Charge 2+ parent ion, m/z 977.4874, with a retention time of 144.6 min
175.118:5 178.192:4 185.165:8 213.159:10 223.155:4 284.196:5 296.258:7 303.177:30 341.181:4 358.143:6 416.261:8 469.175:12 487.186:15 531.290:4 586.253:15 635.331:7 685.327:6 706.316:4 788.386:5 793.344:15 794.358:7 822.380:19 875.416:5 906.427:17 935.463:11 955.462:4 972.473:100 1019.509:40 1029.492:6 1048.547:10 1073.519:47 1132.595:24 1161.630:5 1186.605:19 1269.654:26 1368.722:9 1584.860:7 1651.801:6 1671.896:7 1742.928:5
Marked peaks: {"175.118": "y1 +R", "303.177": "y2 +Q", "706.316": "y6", "793.344": "y7 +S", "906.427": "y8 +L", "1019.509": "y9 +L", "1132.595": "y10 +I", "1269.654": "y11 +H", "635.331": "y11^2", "1368.722": "y12 +V", "358.143": "b3 +C[Pyro-carbamidomethyl]LT", "487.186": "b4 +E", "586.253": "b5 +V", "685.327": "b6 +V", "822.380": "b7 +H", "935.463": "b8 +I", "1048.547": "b9 +L", "1161.630": "b10 +L", "1651.801": "b15", "469.175": "b4-H2O"}
Peptide call: C[Pyro-carbamidomethyl]LTEVVHILLSSNSDQR
Assignment confidence: 0.70

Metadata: Sample organism: Homo sapiens. The digesting enzyme was trypsin. Data acquired on Orbitrap Fusion Lumos.